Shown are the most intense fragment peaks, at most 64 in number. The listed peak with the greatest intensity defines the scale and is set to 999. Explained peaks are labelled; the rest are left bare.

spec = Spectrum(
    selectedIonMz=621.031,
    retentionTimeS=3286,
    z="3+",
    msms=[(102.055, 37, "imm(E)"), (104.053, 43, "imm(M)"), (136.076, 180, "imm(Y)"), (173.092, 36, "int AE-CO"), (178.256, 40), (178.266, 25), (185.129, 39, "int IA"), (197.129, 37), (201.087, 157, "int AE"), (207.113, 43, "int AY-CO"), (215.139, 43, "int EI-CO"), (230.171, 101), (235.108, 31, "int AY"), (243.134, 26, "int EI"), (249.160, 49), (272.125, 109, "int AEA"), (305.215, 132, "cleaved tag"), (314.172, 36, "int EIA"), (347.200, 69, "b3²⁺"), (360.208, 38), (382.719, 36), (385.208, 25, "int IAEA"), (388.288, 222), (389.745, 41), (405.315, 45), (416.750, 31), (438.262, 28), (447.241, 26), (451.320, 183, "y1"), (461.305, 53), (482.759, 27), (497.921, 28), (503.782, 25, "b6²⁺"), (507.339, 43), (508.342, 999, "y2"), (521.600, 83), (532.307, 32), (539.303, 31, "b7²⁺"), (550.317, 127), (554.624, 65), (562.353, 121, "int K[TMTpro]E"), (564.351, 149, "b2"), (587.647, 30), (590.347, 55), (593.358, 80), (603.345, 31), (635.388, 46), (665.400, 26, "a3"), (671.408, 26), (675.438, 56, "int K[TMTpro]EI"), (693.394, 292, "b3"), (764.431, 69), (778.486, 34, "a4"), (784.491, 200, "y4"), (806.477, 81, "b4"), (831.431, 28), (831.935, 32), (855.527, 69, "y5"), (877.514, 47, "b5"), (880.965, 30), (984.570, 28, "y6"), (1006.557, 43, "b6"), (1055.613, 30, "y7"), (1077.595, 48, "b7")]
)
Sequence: MK[TMTpro]EIAEAYLGK[TMTpro] (confidence 99%)
Chemical formula: C72[13C]14H143N15[15N]4O23S
Calculated monoisotopic mass: 1860.0676 Da
Explained intensity: 68%
Bond coverage: 8 of 10
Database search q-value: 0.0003
Protein's organism: Mus musculus
Precursor neutral mass: 1860.071 Da

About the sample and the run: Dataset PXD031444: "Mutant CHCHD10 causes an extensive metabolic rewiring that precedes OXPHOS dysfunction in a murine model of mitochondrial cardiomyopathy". Organism: Mus musculus. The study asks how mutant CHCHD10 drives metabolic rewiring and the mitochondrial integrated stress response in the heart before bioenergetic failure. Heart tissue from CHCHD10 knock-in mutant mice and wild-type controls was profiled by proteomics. Sample conditions: material: heart. Cleavage enzyme: trypsin. Spectra were acquired by HCD fragmentation; the instrument was Orbitrap Fusion Lumos.